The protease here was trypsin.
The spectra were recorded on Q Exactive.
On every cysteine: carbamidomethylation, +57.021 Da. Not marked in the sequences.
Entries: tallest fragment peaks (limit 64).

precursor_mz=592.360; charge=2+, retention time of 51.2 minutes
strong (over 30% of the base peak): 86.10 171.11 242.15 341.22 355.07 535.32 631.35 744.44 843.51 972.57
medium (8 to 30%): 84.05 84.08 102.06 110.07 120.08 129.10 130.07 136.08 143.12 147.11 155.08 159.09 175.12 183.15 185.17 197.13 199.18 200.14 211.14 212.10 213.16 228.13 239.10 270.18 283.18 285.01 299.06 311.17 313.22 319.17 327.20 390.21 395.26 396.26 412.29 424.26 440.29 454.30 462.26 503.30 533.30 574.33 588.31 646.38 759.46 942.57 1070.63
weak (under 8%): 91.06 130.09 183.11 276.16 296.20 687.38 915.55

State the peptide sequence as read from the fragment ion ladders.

The precursor's neutral mass is 1182.705 Da, given m/z 592.360 and charge 2+.

y ions, from the C-terminus, starting at water plus a proton (19.018):
y1 175.12: +156.10 = R
y3 319.17: +144.05 = possibly G + S (order not shown)
y4 390.21: +71.04 = A
y5 503.30: +113.09 = L/I
y6 574.33: +71.03 = A
y7 631.35: +57.02 = G
y8 744.44: +113.09 = L/I
y9 843.51: +99.07 = V
y10 942.57: +99.06 = V
y? 1070.63: +128.06 = possibly Q, or A + G (order not shown)
Difference between MH+ and the last y ion: 113.08 = L/I

Here is the b series, read from the N-terminus and starting from a proton (1.007):
b2 171.11: +170.10 = possibly A + V, or G + L/I (order not shown)
b3 242.15: +71.04 = A
b4 341.22: +99.07 = V
b5 440.29: +99.07 = V

From b 171.11, y 1070.63 and the neutral mass: 57.02 = G

Sequence with mass gaps: LGAVVLGALA(144.05 Da)R. L is written for L/I.

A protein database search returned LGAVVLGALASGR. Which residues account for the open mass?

144.05 = SG (calculated 144.053)
The whole peptide comes to 1182.708 Da, against 1182.705 measured.

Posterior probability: 0.99
Identified fragments: 175.12 [y1 +R], 319.17 [y3 +SG], 390.21 [y4 +A], 503.30 [y5 +L], 574.33 [y6 +A], 631.35 [y7 +G], 744.44 [y8 +L], 843.51 [y9 +V], 942.57 [y10 +V], 1070.63 [y12 +GA], 171.11 [b2 +LG], 242.15 [b3 +A], 341.22 [b4 +V], 440.29 [b5 +V], 143.12 [a2], 313.22 [a4], 412.29 [a5], 185.17 [internal VL-CO], 213.16 [internal VL], 228.13 [internal GAV], 270.18 [internal AVV], 327.20 [internal GAVV], 86.10 [immonium L/I]
Apparently also in the isolation window: LPGGVLLASVEK [z=2] - 147.11 [y1], 211.14 [b2], 276.16 [y2], 424.26 [b5], 462.26 [y4], 533.30 [y5], 646.38 [y6], 759.46 [y7], 915.55 [y9], 972.57 [y10]